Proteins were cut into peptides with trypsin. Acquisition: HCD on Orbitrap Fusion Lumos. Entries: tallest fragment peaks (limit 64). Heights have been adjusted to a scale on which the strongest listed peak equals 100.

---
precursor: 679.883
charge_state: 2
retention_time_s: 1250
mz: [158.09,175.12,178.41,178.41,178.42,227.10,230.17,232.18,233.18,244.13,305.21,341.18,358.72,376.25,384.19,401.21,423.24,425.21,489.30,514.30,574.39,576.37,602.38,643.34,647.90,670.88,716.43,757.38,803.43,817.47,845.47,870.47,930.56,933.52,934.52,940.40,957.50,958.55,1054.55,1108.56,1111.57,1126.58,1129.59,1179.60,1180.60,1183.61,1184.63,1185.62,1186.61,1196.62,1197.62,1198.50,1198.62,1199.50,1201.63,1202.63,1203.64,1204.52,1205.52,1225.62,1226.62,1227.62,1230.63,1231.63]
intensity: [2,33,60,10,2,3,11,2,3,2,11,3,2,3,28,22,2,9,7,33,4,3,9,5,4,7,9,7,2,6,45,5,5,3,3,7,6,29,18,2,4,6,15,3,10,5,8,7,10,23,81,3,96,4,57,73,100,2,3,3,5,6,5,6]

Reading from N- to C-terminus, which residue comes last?
R = arginine.

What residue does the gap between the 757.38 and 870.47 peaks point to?
Subtraction gives 113.09, which matches the residue mass of leucine or isoleucine (L/I) (113.08).

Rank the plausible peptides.
#1 [+304.2071]-PSINEIPER	99%

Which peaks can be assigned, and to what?
y1 at 175.12 | y3 at 401.21 | y4 at 514.30 | y5 at 643.34 | y6 at 757.38 | y7 at 870.47 | y8 at 957.50 | b2 at 489.30 | b3 at 602.38 | b4 at 716.43 | b5 at 845.47 | b6 at 958.55 | y1-NH3 at 158.09 | y3-NH3 at 384.19 | a3 at 574.39 | a5 at 817.47 | a6 at 930.56 | precursor-H2O^2 at 670.88 | tag ion at 305.21